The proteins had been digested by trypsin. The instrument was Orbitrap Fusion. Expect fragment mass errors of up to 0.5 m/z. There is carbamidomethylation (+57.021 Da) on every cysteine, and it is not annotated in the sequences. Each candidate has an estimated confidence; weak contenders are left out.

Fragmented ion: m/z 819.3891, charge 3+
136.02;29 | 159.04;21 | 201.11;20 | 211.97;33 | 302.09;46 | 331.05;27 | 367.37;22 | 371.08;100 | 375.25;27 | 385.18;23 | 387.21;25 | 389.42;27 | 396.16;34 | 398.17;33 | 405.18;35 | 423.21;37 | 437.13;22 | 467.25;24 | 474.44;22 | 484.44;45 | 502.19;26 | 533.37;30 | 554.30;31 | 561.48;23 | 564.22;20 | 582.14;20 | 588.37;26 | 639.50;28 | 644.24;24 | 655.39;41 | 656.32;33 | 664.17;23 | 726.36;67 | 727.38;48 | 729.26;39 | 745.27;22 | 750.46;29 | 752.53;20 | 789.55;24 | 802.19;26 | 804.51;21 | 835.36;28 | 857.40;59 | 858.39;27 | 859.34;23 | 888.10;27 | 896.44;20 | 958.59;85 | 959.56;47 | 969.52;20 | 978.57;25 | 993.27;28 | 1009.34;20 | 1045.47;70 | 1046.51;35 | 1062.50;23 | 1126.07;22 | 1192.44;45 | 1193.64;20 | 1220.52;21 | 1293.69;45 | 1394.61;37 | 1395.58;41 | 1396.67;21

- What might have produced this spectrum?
  SDVSIYPNWTTFSTMATMYIK, very strong

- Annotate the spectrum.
  136.02 (imm(Y)); 159.04 (imm(W)); 302.09 (b3); 405.18 (y3-H2O); 423.21 (y3); 502.19 (b5); 554.30 (y4); 582.14 (b10++); 655.39 (y5); 726.36 (y6); 857.40 (y7); 896.44 (y15++); 958.59 (y8); 959.56 (y8 isotope); 1045.47 (y9); 1046.51 (y9 isotope); 1062.50 (b9); 1192.44 (y10); 1293.69 (y11); 1394.61 (y12)

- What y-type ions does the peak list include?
  y3, y4, y5, y6, y7, y8, y9, y10, y11, y12 and y15.